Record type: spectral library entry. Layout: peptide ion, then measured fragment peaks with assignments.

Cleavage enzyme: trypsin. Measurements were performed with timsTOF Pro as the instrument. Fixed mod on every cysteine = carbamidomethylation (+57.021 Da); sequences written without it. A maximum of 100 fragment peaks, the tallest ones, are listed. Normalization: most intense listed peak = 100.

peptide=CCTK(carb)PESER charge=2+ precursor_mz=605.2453
230.055 2
276.043 1
293.073 2 a2
304.037 2
309.145 4 y5++
321.064 10 b2
322.076 2
331.104 5
333.096 1
359.084 1
391.188 7 y3
403.122 1
404.099 5 b3-H2O
405.085 2
421.127 6
422.111 7 b3
422.138 1
433.183 2 internal-CTK(carb)
436.212 1 y7-H2O++
439.137 6
443.170 2 internal-PESE
445.204 1
460.197 2
462.203 1
502.214 1 y4-H2O
503.725 5
516.724 2 y8-NH3++
520.230 4 y4
521.716 2
525.234 3 y8++
529.236 1
538.243 1
550.202 3
551.708 1
558.170 2
566.228 2
574.733 1
575.199 4 b4-H2O
575.230 5
575.264 2
575.719 1
582.245 2
583.743 31
585.520 1
587.727 4
593.206 1 b4
594.214 2
596.731 5 parent-NH3++
599.273 1 y5-H2O
600.259 6 y5-NH3
617.249 1
617.281 100 y5
728.327 2
745.376 12
754.355 1
771.355 12 y6-NH3
788.383 10 y6
828.421 1
846.422 14
871.406 1
872.401 18 y7-NH3
884.344 1
889.403 1
889.426 21 y7
899.417 1
1006.447 3
1032.428 2 y8-NH3
1049.448 2 y8
Match confidence: probable, 90%

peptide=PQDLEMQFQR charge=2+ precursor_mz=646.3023
227.121 14
253.187 18
260.104 16
341.144 31 b3
341.218 13
351.172 16
357.171 23
358.153 16
363.052 23
374.242 17
383.120 12
391.199 14
398.690 16
410.659 12
436.260 21
437.210 13 b4-NH3
450.246 49 y3
470.193 20
486.218 12 internal-QDLE
487.721 17
498.254 13
505.240 12
517.283 13
523.717 15
531.065 18
542.247 12
555.322 15
557.297 12
560.284 15
567.245 21
567.344 21
570.571 12
574.276 15
576.783 24
578.297 18 y4
580.125 14
580.282 17
581.305 14
582.190 14
583.264 59 b5
588.763 24 y9-H2O++
589.278 46 y9-NH3++
591.254 20
594.299 15
599.291 13
600.248 17
604.261 14
604.272 15
607.197 12
610.303 18
610.823 17
612.294 16
617.191 14
624.747 16
625.736 14
628.783 33
628.837 14
631.768 13
637.785 65 parent-NH3++
638.990 20
642.114 16
648.285 14
663.306 12
689.336 19
708.158 15
709.341 83 y5
714.318 12 b6
747.319 17
759.851 18
784.294 14
789.866 13
838.377 75 y6
850.376 19
851.441 13
856.293 15
861.360 13
862.428 16
863.408 13
877.985 18
881.524 12
900.388 16
921.398 14
930.494 15
935.420 12
944.423 12
947.966 18
951.465 69 y7
954.465 13
964.456 16
990.431 21
1022.384 17
1060.424 16
1062.488 18
1066.482 100 y8
1067.568 12
1068.491 71
1150.586 12
1194.553 26 y9
1196.545 20
1205.497 12
Match confidence: confident, 99%

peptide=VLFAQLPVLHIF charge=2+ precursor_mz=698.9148
238.770 11
251.145 26
310.204 18
313.178 16
332.162 13
347.169 13 internal-FAQ
348.153 15
349.115 14
360.224 53 b3
361.212 10
364.564 23
415.226 12
416.226 38 y3
419.270 14
431.255 24 b4
433.276 14
446.238 12
447.266 28 internal-PVLH
448.290 13
449.297 16
461.202 11
461.243 10
471.252 12
474.113 15
490.232 12
513.777 24
522.181 22
527.652 11
528.227 11
529.313 12 y4
534.353 13
541.278 20
543.611 13
545.305 11
556.304 28
559.295 13
559.310 19 b5
560.341 14
569.626 19
575.255 12
576.664 10
579.276 13
580.517 22
580.663 14
582.282 19
584.347 16
585.234 14
592.838 25 y10++
593.269 19
639.292 11
649.887 14
660.355 21
671.370 14
672.399 28 b6
678.369 14
678.386 11
689.868 24
700.876 25
708.413 14
717.391 11
722.317 16
725.431 100 y6
761.457 13
769.462 19 b7
783.464 10
783.490 12
801.492 40
820.504 15
821.377 10
832.464 11
838.411 10
838.509 36 y7
850.501 18 b8-H2O
868.505 14 b8
906.136 13
906.516 12
939.461 29
939.483 29
948.580 12
949.542 41 y8-NH3
966.562 24
966.582 21 y8
967.163 11
968.557 18
974.519 12
978.551 12
991.513 13
991.603 10
1003.589 13
1037.604 45 y9
1039.614 13
1040.638 11
1054.459 10
1068.507 14
1088.539 14
1169.640 13
1184.658 13
1184.686 29 y10
1185.646 10
1199.556 11
Match confidence: confident, 99%

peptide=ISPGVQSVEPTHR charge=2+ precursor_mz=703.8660
254.143 1
313.187 1
341.181 2 internal-SPGV
382.204 11 internal-PGVQ
422.241 1
426.270 1 a5
451.225 1
454.261 3 b5
469.237 2 internal-PGVQS
477.240 4 y8++
493.250 2 y4-NH3
510.272 23 y4
526.775 7 y9++
537.340 1
550.292 3
552.289 1
555.289 2 y10++
555.339 2
556.266 1
564.303 1 b6-H2O
565.289 1 b6-NH3
568.296 2
580.275 1
582.320 2 b6
594.803 4 y11-H2O++
595.299 4 y11-NH3++
603.808 100 y11++
604.022 1
604.194 1
621.299 3 y5-H2O
637.315 1
638.319 1 y12-H2O++
638.808 2 y12-NH3++
639.312 21 y5
647.327 17 y12++
655.335 2
669.348 3 b7
679.336 2
694.859 4 parent-H2O++
695.352 1 parent-NH3++
696.341 1
696.359 2
697.340 8
698.335 4
738.383 12 y6
750.403 1 b8-H2O
809.384 1
825.387 1
825.414 27 y7
853.385 2
854.370 1
897.463 2 b9
935.456 3 y8-H2O
936.457 5 y8-NH3
937.439 1
947.417 1
953.466 22 y8
1009.460 1
1052.540 4 y9
1109.566 5 y10
1206.610 6 y11
Match confidence: confident, 99%